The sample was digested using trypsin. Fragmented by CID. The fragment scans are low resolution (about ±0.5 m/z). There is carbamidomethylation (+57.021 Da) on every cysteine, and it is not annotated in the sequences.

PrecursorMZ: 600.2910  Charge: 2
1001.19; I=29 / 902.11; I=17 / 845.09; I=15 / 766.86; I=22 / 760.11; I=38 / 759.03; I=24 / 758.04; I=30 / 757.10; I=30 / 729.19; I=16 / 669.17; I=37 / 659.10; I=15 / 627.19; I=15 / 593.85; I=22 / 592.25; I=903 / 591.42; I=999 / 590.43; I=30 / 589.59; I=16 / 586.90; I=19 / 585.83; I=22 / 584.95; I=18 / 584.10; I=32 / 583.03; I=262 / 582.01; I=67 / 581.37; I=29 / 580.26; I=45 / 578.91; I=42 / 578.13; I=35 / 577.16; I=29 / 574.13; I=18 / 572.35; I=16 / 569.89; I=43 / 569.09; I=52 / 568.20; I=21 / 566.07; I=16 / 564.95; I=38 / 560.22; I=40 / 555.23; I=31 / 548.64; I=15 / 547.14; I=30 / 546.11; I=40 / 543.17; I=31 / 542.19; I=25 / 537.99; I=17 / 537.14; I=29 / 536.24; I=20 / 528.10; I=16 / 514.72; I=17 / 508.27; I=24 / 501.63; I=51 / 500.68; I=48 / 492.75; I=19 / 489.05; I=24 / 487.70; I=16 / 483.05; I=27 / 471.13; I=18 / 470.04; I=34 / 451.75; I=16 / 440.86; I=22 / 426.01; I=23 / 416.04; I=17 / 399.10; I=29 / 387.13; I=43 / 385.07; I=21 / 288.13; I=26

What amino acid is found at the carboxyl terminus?
R, arginine.

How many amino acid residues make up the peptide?
It contains 11 residues.

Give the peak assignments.
399.10	y3+
470.04	y4+
757.10	y7+
583.03	y5-H2O+
426.01	b4-NH3+
483.05	b5-NH3+
591.42	precursor-H2O++

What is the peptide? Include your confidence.
QAGWGVMASHR
Conf.: high
Competing matches: none

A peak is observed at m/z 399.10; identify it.
m/z 399.10 corresponds to y3+, i.e. the last 3 residues (SHR), charge 1+.

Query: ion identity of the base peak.
The peak at m/z 591.42 is assigned to precursor-H2O++, which represents the whole peptide after loss of water.

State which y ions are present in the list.
y3, y4 and y7.

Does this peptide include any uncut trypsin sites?
No missed cleavages.